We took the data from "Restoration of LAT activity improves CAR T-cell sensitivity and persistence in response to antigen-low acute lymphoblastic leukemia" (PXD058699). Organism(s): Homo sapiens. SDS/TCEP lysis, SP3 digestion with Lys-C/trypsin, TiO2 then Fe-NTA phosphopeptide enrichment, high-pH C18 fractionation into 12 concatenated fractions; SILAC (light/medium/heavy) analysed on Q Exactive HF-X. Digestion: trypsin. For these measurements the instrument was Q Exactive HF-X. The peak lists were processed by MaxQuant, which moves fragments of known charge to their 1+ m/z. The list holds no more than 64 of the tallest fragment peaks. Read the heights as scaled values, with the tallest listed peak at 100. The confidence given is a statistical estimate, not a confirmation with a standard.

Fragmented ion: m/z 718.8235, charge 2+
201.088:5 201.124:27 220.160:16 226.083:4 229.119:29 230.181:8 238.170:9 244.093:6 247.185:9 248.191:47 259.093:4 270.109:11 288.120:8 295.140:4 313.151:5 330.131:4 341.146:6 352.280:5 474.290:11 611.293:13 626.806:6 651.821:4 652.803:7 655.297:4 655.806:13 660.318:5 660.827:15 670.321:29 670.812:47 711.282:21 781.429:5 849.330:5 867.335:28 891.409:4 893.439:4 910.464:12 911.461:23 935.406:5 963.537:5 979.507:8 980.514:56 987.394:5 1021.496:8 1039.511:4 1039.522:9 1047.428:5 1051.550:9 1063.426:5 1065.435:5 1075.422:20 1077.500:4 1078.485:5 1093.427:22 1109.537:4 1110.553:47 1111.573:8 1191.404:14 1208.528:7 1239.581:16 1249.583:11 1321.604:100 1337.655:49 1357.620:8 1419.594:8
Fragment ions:
1208.53,y10
229.12,b2 +VE
987.39,b9
220.16,y2-H3PO4
352.28,y3-H3PO4
781.43,y7-H3PO4
910.46,y8-H3PO4
1039.51,y9-H3PO4
1110.55,y10-H3PO4
1239.58,y11-H3PO4
201.12,a2
Possible peptides:
#1 VEAEEENADK[Label:2H(4)]S[Phospho]K[Label:2H(4)] (0.99)
Formula: C54H82[2H]8N15O28P
Error: +0.3 ppm
Explained intensity: 19%
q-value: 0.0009
Protein match: DNA-binding protein SATB2 (SATB2, Q9UPW6)
Position in protein: 713-724
Taxon: Homo sapiens
Order taken from the database: V1-E2, A3-D9, K10-K12